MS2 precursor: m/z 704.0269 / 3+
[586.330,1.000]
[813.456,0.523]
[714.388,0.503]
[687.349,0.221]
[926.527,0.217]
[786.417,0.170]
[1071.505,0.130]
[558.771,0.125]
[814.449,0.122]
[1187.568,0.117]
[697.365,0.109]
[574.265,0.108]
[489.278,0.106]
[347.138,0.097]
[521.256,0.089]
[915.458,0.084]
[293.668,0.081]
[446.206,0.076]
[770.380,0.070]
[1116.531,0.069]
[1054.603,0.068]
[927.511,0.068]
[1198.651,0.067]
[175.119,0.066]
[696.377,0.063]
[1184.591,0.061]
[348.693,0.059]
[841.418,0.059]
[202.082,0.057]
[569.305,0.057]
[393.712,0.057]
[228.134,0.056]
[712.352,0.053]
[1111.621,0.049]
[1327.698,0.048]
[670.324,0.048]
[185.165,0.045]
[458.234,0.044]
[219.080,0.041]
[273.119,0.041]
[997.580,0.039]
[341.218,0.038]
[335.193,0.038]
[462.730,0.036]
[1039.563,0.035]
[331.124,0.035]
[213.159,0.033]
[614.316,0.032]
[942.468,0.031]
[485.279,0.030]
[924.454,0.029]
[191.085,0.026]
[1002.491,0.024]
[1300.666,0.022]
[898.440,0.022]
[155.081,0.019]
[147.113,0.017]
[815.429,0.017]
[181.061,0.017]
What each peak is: b10 1071.505, b7 770.380, b11 1184.591, b8 841.418, y6 712.352, y3 335.193, b9-18^2 462.730, y9 1039.563, b9 942.468, b9-18 924.454, y1 147.113
Peptide candidates:
* LRNAEGEATELITETFTSK (90%)
Mass error: -0.1 ppm
Matched intensity: 10%
Backbone bonds with an ion: 8 of 18
Protein: General transcription and DNA repair factor IIH helicase/translocase subunit XPB (Ercc3, P49135)
Protein's organism: Mus musculus

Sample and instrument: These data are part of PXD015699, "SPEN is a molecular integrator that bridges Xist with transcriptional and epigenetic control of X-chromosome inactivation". Derived from Mus musculus. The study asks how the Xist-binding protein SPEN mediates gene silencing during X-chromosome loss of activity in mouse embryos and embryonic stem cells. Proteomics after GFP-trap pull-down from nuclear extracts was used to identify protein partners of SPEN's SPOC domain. Conditions of this sample: material: nuclear extract; extract: GFP-trap immunoprecipitate. enzyme=trypsin. The mass spectrometer used was Q Exactive HF-X, with HCD as the fragmentation method.